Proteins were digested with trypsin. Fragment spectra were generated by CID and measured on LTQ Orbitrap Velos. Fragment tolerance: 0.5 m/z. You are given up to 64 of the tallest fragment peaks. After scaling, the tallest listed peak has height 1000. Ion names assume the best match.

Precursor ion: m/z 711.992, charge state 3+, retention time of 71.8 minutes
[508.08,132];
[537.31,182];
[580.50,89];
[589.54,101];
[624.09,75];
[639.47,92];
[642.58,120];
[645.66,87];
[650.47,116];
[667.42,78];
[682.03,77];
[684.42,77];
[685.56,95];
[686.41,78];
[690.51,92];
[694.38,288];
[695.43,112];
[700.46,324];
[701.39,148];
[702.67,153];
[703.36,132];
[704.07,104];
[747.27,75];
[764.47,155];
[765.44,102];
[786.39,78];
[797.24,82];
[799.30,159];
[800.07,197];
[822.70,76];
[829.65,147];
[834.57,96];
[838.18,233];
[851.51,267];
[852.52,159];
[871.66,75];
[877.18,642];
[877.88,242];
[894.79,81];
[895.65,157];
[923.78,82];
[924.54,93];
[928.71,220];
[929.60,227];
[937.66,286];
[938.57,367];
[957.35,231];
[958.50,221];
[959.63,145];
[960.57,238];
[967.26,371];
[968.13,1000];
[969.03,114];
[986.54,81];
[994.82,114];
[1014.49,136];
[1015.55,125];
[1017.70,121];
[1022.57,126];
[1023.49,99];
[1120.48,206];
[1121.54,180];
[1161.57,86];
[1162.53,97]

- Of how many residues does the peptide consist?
  Length: 17 residues.

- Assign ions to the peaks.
  537.31 [y4], 650.47 [y5 +L], 764.47 [y6 +N], 851.51 [y7 +S], 1014.49 [y8 +Y], 508.08 [y8++], 589.54 [y9++ +Y], 822.70 [y13++], 937.66 [y15++ +DD], 957.35 [b8], 1120.48 [b9 +Y], 642.58 [b10++ +Y], 799.30 [b13++ +SNL], 852.52 [y7 M+1], 1121.54 [b9 M+1]

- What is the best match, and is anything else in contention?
  IFDDSSYEYYSNLNYLK (99%)

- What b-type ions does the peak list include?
  b8, b9, b10 and b13.

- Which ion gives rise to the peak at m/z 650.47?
  m/z 650.47 is identified as y5, representing the last 5 residues (LNYLK), charge 1+.

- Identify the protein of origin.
  Fic family protein (CD630_15420, Q18C64), residues 228 to 244.